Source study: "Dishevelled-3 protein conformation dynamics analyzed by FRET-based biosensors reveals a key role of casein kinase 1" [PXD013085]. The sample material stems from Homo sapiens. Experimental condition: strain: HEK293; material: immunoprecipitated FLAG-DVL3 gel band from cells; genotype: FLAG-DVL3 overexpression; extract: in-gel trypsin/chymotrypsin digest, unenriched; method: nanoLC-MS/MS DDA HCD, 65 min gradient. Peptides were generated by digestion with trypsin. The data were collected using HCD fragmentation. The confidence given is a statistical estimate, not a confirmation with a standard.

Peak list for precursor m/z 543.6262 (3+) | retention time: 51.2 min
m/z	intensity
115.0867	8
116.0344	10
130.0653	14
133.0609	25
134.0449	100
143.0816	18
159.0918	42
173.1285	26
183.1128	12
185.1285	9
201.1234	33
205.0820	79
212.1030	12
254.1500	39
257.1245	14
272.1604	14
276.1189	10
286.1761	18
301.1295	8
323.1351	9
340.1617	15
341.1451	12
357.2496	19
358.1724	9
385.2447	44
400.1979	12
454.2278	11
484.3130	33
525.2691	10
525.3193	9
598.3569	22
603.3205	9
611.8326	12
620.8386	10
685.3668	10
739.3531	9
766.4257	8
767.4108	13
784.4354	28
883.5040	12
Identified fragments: 115.0867 -> int AA-CO; 116.0344 -> y1-H2O; 134.0449 -> y1; 143.0816 -> int AA; 159.0918 -> Imm-W; 173.1285 -> a2; 183.1128 -> b2-H2O; 185.1285 -> int AL; 201.1234 -> b2; 205.0820 -> y2; 254.1500 -> b3-H2O; 257.1245 -> int QQ; 272.1604 -> b3; 276.1189 -> y3; 286.1761 -> int TAL; 301.1295 -> int NW; 340.1617 -> int QQT-H2O; 357.2496 -> a4; 358.1724 -> int QQT; 385.2447 -> b4; 400.1979 -> int VNW; 484.3130 -> b5; 598.3569 -> b6; 766.4257 -> b7-H2O; 767.4108 -> b7-NH3; 784.4354 -> b7; 883.5040 -> b8
Proposed peptide: VTALVNWVQQTLAAN[Deamidated]
Confidence: 0.95
PTMs: deamidation on N15
Formula: C73H117N19O23
Precursor mass error: -0.1 ppm
Backbone bonds with an ion: 10 of 14
Source protein: Chymotrypsinogen A (P00766)
Position in protein: 231-245
Order not shown by the fragments: V1-T2, Q9-L12